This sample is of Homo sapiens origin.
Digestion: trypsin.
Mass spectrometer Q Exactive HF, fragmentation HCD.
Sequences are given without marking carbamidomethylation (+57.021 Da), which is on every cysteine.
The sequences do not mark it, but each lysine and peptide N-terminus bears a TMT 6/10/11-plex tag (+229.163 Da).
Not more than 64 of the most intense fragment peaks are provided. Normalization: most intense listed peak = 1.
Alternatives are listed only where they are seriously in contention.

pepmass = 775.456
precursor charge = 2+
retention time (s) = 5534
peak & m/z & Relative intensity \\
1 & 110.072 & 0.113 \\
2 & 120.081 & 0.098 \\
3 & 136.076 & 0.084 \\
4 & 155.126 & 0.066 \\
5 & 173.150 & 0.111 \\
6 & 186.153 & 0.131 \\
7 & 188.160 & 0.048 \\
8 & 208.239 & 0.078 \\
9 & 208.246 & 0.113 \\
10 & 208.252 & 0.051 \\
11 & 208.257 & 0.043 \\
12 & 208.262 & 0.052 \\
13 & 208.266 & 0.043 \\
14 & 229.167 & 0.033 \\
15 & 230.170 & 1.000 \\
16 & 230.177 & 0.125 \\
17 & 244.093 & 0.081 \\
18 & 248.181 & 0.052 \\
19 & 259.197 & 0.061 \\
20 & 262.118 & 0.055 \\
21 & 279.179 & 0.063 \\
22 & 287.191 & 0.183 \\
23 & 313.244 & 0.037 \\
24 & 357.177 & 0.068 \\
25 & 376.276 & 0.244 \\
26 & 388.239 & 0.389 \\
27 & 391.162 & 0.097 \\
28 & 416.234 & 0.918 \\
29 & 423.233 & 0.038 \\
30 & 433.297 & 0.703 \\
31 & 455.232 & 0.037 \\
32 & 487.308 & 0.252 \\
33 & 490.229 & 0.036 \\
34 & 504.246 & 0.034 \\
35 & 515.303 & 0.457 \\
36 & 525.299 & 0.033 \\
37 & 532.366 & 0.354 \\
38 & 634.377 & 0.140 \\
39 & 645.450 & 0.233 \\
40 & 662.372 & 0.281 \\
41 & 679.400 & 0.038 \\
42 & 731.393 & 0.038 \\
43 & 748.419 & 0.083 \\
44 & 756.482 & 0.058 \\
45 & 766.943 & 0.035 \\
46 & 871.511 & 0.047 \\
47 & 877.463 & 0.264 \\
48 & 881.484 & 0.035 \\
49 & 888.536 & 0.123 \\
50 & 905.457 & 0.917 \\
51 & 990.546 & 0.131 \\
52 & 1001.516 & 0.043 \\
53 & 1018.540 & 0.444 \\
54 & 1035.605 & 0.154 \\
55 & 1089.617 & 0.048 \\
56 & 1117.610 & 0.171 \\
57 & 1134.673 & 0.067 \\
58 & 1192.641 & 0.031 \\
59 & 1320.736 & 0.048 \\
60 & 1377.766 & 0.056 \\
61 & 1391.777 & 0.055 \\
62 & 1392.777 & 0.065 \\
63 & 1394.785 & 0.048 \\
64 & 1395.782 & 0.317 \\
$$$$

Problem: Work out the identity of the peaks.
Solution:
230.170  whole tag
416.234  b2
905.457  b6
433.297  y2
515.303  b3
1018.540  b7
388.239  a2
532.366  y3
662.372  b4
877.463  a6
487.308  a3
376.276  y1
645.450  y4
287.191  b1
1117.610  b8
1035.605  y7
634.377  a4
990.546  a7
888.536  y6
120.081  imm. F
391.162  int. FNE
244.093  int. NE
357.177  int. NEL
1134.673  y8
259.197  a1
756.482  y5-H2O
262.118  int. FN
1089.617  a8
871.511  y6-NH3
1001.516  b7-NH3
490.229  int. EVFN
766.943  prec-NH3 2+
504.246  int. FNEL

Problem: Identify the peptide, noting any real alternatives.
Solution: GEVFNELVGK [0.99]

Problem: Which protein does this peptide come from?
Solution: Integrin beta-1 (ITGB1, P05556), residues 229 to 238.